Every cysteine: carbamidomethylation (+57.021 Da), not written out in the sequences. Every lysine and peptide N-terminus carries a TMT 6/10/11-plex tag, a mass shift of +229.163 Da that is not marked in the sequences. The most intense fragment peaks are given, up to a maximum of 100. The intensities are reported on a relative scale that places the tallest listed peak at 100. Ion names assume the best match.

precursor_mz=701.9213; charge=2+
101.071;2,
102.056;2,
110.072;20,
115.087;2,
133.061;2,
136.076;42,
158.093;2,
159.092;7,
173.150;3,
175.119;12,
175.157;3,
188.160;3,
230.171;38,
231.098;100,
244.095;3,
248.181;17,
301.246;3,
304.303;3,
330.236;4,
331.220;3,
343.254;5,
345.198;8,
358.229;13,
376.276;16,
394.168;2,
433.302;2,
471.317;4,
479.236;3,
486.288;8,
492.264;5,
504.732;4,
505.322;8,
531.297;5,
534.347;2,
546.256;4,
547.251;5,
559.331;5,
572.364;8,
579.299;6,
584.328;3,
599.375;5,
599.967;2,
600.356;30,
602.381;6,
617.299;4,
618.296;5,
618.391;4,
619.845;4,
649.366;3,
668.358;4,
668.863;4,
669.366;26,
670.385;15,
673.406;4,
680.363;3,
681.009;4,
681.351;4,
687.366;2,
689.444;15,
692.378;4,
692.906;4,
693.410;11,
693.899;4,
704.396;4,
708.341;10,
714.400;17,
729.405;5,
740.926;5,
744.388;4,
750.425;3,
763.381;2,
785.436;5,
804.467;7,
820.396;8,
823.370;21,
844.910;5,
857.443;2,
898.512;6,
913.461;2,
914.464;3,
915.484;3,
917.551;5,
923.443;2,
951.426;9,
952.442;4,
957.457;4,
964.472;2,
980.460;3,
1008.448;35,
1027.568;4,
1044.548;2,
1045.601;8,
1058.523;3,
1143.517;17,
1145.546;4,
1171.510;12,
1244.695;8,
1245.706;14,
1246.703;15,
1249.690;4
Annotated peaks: y_1 +K = 376.276, y_2 +E = 505.322, y_3 +I = 618.391, y_4 +A = 689.444, y_5 +D = 804.467, y_6 +L = 917.551, y_7 +Q = 1045.601, b_1 +Q = 358.229, b_2 +Q = 486.288, b_3 +L = 599.375, b_4 +D = 714.400, b_5 +A = 785.436, b_6 +I = 898.512, b_7 +E = 1027.568, a_1 = 330.236, prec-H2O(2+) = 692.906, prec-NH3(2+) = 693.410, immonium Q = 101.071, immonium E = 102.056, tag ion = 230.171
Potential peptides:
1. QQLDAIEK (0.99)
PTMs: only the fixed ones | Elemental formula: C56[13C]8H109N13[15N]2O19 | Error: +3.4 ppm | Backbone bonds with an ion: 7 of 7 | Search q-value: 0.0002
Likely also present: TEAPTWETHGNLMTER, charge 3, m/z 701.35; its peaks: y_1 = 175.119, b_3 = 531.297, y_6 = 763.381, y_7 = 820.396, b_6 = 915.484, y_8 = 957.457

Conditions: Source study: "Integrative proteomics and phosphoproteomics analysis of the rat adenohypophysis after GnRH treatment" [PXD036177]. The sample was obtained from Rattus norvegicus. Sample details: material: adenohypophysis; multiplexed conditions: negative control and GnRH (gonadorelin) treated. Proteolysis was carried out with trypsin. MS instrument: Q Exactive HF | fragmentation: HCD.